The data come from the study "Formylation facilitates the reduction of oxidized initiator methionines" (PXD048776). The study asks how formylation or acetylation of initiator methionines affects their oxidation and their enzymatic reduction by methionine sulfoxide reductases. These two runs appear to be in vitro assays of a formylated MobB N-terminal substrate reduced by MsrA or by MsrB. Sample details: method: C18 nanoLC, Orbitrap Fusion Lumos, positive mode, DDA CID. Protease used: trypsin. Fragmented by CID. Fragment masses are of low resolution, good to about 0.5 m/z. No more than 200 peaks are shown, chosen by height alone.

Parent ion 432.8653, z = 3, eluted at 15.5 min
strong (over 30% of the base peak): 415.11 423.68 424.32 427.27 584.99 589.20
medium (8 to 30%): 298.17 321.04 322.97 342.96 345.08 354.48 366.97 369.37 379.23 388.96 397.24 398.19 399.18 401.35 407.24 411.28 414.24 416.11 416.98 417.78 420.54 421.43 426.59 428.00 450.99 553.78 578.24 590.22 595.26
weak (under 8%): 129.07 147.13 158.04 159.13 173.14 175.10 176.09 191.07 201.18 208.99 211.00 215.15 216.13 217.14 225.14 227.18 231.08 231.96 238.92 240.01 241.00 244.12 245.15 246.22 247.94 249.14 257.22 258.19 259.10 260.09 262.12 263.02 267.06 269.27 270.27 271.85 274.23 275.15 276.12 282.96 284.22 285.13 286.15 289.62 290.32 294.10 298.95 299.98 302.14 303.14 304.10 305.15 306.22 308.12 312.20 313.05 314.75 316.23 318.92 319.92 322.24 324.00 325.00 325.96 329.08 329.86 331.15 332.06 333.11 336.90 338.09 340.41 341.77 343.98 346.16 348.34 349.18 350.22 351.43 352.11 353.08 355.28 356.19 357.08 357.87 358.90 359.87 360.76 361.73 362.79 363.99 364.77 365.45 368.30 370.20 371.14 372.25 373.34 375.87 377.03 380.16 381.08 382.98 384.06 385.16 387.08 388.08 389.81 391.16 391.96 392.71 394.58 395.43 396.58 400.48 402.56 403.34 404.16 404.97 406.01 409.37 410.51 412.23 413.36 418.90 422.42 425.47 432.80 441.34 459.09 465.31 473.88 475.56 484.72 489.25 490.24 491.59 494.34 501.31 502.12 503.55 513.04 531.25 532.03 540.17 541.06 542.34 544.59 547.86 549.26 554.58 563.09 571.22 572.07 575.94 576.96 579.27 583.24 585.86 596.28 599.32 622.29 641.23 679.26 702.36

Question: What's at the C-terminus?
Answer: Residue: aspartate (D).

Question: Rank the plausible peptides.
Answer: KAEEHISSSHGD
P(correct): 99%

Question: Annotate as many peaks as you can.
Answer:
  191.07 y2
  415.11 y4
  589.20 y6
  420.54 y8(2+)
  584.99 y11(2+)
  595.26 b5
  298.17 b5(2+)
  553.78 b10(2+)
  578.24 b5-NH3
  427.27 prec-H2O(3+)
  416.11 y4 isotope
  579.27 b5-NH3 isotope
  590.22 y6 isotope
  596.28 b5 isotope

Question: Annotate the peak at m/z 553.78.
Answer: Peak m/z 553.78 -> b10(2+): the first 10 residues (KAEEHISSSH), charge 2+.